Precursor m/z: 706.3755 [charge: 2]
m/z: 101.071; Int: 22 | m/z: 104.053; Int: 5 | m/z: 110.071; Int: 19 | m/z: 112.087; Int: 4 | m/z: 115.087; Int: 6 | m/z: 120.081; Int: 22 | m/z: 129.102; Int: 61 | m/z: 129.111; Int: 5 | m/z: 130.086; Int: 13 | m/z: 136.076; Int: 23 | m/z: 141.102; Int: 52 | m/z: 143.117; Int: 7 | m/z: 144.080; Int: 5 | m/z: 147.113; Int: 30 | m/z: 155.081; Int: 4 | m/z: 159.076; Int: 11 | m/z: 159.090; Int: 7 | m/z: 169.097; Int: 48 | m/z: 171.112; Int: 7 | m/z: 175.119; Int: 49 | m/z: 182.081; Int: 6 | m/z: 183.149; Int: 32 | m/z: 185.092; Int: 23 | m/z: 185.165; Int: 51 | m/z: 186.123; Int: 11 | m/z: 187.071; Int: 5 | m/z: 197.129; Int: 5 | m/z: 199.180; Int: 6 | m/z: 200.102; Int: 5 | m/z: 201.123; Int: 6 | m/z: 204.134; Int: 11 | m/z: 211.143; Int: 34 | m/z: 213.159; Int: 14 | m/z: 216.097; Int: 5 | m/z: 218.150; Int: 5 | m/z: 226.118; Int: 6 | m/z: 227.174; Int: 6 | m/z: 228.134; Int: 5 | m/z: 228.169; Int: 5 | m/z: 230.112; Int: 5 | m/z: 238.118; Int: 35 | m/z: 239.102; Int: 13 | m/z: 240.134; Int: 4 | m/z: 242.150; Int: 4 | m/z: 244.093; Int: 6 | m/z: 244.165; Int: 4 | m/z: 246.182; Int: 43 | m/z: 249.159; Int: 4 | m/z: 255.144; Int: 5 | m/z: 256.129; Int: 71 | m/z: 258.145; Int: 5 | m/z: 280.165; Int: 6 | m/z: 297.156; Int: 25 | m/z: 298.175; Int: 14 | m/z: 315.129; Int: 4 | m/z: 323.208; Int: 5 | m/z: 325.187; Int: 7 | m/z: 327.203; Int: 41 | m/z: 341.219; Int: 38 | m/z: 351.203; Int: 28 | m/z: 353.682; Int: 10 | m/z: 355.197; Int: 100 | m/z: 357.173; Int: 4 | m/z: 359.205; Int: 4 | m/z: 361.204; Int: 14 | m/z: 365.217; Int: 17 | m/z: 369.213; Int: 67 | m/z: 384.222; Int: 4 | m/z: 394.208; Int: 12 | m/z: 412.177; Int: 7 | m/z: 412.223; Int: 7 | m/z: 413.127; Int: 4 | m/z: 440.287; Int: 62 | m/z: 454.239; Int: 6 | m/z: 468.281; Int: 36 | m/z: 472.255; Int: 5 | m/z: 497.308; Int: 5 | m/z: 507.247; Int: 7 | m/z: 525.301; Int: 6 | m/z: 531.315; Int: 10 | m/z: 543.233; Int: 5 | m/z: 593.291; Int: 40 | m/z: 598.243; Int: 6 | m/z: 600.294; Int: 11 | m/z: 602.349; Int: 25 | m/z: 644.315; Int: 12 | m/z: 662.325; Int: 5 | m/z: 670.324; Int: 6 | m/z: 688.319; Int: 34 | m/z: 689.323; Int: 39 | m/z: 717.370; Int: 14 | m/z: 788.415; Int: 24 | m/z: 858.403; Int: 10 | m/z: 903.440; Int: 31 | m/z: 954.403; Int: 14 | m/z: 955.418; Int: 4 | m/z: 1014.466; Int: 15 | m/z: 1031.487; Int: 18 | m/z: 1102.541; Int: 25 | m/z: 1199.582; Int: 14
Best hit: IVPAQDADAGLDVK
Assignment confidence: confident
Runners-up: -
Modifications: none | Molecular formula: C61H102N16O22 | Calculated monoisotopic mass: 1410.7355 Da | Precursor error: +0.7 ppm | Explained intensity: 28% | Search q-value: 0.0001 | Species: Neurospora crassa | Order taken from the database: I1-V2, G10-L11
Interpreted peaks: y1 = 147.113 | y2 = 246.182 | y3 = 361.204 | y5 = 531.315 | y6 = 602.349 | y7 = 717.370 | y8 = 788.415 | y9 = 903.440 | y10 = 1031.487 | y11 = 1102.541 | y12 = 1199.582 | y12^2 = 600.294 | b2 = 213.159 | y1-H2O = 129.102 | y1-NH3 = 130.086 | y2-H2O = 228.169 | y10-NH3 = 1014.466 | y10-H2O^2 = 507.247 | a2 = 185.165 | internal-AGL = 242.150 | internal-DAG = 244.093 | internal-PAQ = 297.156 | internal-AQD = 315.129 | internal-DAGL = 357.173 | internal-PAQDAD = 598.243 | immonium Q = 101.071

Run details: In terms of species, the sample is from Neurospora crassa. The sample: strain: FGSC 2489; genotype: wild type; medium: Vogel's salts, pre-grown on 2% sucrose; treatment: glucomannodextrins; dose: 2 mM; time: 2 minute. Digestion protease: trypsin. Note that the instrument was Q Exactive.